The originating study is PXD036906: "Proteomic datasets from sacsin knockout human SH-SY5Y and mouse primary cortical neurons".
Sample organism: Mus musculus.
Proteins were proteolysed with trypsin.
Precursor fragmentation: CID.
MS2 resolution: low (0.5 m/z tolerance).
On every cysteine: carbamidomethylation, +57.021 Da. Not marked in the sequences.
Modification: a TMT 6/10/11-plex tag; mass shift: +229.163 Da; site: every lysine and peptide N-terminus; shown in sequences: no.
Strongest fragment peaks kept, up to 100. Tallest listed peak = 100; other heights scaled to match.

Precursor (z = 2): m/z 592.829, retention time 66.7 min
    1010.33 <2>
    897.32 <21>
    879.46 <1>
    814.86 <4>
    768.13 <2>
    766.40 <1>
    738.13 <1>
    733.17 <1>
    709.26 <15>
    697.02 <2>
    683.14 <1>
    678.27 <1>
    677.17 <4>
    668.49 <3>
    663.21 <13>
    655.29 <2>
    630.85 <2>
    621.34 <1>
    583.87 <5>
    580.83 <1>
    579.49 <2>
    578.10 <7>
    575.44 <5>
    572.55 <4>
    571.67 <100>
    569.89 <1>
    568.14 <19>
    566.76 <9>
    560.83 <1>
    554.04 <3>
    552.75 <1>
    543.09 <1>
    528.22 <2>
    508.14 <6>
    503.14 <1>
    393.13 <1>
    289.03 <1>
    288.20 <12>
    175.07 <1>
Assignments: 288.20 -> y(2), 508.14 -> b(2), 583.87 -> parent-H2O++, 677.17 -> y(5), 678.27 -> y(5) 13C, 768.13 -> b(4), 897.32 -> b(5)
Putative peptide: YDFIEIR 99%
Mods: only the fixed ones | Chemical formula: C53[13C]4H86N11[15N]O15 | Explained intensity: 20% | Backbone bonds with an ion: 3 of 6 | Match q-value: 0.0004